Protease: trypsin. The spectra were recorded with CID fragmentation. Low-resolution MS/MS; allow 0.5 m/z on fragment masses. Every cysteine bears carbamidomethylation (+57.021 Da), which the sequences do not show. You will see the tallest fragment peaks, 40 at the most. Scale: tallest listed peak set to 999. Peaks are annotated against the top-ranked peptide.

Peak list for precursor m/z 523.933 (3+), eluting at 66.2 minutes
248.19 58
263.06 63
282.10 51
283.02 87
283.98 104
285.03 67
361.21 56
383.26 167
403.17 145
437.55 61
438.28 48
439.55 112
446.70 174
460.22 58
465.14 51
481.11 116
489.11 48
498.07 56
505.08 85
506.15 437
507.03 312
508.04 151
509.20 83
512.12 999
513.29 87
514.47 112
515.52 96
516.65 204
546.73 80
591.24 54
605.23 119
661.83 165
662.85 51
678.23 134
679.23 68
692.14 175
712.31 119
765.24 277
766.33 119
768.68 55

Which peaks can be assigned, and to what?
361.21: y_3 | 383.26: y_7 2+ | 403.17: b_7 2+ | 437.55: b_8-H2O 2+ | 439.55: y_8 2+ | 446.70: b_8 2+ | 460.22: y_4 | 481.11: b_9-H2O 2+ | 546.73: b_10-H2O 2+ | 591.24: y_5 | 605.23: b_11 2+ | 661.83: b_12 2+ | 678.23: y_6 | 679.23: y_6 iso1 | 692.14: b_6 | 712.31: b_13 2+ or y_13-H2O 2+ | 765.24: y_7 | 766.33: y_7 iso1

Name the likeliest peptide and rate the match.
* QFSAEEISSMVLTK	0.99

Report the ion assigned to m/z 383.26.
Identity of m/z 383.26: y_7 2+ - the last 7 residues (SSMVLTK), charge 2+.

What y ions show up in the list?
y3, y4, y5, y6, y7 and y8.

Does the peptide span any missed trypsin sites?
None.

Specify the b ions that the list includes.
b6, b7, b8, b11 and b12.